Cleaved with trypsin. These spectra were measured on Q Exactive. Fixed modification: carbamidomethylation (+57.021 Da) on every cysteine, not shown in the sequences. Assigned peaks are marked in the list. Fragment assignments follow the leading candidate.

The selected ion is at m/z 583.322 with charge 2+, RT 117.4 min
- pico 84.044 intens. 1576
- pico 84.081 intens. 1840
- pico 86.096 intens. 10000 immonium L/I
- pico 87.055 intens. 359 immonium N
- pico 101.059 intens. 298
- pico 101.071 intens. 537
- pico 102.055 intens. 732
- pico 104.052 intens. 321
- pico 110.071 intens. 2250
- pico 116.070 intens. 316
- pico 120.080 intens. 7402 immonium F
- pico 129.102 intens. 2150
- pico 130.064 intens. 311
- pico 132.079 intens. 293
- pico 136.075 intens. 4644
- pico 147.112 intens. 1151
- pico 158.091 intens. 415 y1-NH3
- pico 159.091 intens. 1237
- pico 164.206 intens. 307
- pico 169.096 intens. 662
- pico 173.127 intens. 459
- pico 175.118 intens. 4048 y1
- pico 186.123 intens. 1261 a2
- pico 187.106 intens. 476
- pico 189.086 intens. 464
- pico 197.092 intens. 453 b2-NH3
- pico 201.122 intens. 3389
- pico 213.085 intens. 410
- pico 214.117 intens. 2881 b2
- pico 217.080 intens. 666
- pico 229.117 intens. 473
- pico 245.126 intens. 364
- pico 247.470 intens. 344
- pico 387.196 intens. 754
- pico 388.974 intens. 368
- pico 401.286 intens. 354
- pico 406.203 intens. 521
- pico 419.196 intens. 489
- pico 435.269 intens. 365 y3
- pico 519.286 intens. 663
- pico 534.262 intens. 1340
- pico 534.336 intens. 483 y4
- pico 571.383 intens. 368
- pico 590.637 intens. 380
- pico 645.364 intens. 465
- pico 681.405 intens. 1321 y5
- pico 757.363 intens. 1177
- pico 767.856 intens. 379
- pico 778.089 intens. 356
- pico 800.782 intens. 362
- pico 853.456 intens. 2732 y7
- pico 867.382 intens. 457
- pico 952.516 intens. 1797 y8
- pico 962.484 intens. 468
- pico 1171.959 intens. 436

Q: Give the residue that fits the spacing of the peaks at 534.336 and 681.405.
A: gap=147.069; residue=phenylalanine (F); residue mass=147.068

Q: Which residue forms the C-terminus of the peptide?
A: Arginine (R).

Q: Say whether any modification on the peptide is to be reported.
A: The answer is no.

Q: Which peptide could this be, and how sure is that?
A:
* VNVGDFVFIR	99%